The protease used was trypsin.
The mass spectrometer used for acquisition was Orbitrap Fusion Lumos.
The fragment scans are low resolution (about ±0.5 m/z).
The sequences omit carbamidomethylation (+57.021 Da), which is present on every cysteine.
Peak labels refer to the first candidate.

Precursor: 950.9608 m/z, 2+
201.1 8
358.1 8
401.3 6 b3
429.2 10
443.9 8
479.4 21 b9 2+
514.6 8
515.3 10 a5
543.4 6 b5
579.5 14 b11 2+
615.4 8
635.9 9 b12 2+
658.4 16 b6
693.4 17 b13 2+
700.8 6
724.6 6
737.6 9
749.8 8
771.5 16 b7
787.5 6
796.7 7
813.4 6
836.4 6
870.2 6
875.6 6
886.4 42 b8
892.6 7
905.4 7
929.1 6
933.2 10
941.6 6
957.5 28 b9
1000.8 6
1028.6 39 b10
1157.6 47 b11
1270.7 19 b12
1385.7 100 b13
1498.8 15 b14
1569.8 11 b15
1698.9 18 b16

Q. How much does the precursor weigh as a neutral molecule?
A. The m/z less the proton mass (1.00728), all multiplied by 2, is 1899.907 Da.

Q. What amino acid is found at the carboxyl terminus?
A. Alanine (A)

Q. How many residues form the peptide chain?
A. It contains 18 residues.

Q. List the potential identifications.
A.
  REDAADLDAAELDIAELA 99%

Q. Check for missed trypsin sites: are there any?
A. After R1; 1 in total.

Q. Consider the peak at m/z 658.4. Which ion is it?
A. At m/z 658.4 the ion is b6, which denotes the first 6 residues (REDAAD), charge 1+.

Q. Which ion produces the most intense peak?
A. The peak at m/z 1385.7 belongs to b13, i.e. the first 13 residues (REDAADLDAAELD), charge 1+.